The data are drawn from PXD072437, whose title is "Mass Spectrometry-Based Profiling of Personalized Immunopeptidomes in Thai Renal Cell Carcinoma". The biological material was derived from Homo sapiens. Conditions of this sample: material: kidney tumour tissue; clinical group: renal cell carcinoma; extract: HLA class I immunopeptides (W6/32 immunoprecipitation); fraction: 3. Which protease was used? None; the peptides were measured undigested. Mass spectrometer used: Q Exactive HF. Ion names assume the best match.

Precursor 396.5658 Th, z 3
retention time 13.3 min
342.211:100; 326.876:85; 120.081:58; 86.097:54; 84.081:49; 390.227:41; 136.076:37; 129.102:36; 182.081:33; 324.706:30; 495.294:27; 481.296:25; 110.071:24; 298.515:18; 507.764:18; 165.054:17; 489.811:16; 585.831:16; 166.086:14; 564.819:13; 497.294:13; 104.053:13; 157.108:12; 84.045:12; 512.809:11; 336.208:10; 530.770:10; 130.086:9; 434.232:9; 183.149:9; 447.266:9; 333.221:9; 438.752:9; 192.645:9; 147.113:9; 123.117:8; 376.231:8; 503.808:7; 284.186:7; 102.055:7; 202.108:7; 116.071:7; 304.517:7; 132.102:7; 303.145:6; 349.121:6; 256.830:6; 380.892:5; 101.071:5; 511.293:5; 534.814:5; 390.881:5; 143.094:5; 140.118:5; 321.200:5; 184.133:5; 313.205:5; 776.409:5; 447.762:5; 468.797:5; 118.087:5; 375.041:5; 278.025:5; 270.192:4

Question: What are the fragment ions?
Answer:
86.097 immonium L/I
390.227 b6-NH3²⁺
136.076 immonium Y
182.081 y1
324.706 b5-NH3²⁺
495.294 b8-NH3²⁺
104.053 immonium M
157.108 b2²⁺
447.266 b7²⁺
333.221 b5²⁺
438.752 b7-NH3²⁺
503.808 b8²⁺
776.409 y6

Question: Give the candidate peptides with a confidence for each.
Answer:
- RRVPRMPIY (fairly high)

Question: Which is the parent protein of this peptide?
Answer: Paladin (PALD1, Q9ULE6), residues 507 to 515.

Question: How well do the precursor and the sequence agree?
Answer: Error -0.1 ppm vs. calculated m/z 396.5658.

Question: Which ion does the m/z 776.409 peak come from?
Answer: m/z: 776.409 | Ion: y6 | Description: the last 6 residues (PRMPIY), charge 1+